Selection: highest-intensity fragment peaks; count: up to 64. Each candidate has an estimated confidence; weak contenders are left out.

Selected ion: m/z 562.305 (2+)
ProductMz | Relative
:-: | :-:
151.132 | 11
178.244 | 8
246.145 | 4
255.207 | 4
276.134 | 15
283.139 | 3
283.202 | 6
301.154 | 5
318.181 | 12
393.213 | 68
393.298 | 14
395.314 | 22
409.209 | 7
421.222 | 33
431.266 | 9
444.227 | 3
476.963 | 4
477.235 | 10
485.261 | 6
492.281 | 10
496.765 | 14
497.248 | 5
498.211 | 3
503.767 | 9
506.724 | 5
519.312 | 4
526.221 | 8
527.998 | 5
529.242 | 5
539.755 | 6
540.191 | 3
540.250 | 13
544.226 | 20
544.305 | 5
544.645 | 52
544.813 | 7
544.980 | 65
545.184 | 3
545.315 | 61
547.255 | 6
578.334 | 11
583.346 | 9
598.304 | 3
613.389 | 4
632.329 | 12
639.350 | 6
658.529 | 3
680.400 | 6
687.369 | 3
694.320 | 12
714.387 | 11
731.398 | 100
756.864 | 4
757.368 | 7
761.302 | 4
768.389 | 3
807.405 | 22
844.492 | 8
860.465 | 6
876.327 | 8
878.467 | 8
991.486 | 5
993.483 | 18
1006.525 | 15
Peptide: LLEEFVFQV
Estimated confidence: 0.99
Alternatives: none
Bond coverage: 6 of 8
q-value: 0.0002
Source protein: Integrator complex subunit 15 (INTS15, Q96N11)
Organism: Homo sapiens
Observed mass: 1122.595 Da
Fragment ions: 731.398 is b6; 393.213 is y3; 1006.525 is b8; 632.329 is b5; 492.281 is y4; 878.467 is b7; 485.261 is b4; 639.350 is y5; 246.145 is y2; 768.389 is y6

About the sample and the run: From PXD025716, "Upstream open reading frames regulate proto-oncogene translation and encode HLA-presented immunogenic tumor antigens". Sample species: Homo sapiens. Sample conditions: material: CD34-enriched hematopoietic progenitor cells from mobilized blood; clinical group: benign (no hematological malignancy); extract: HLA class I peptides (W6/32 immunoaffinity); method: nano-LC-MS/MS, Orbitrap Fusion Lumos, CID, positive. Protease treatment was omitted before the peptides were measured. MS/MS fragmentation: CID.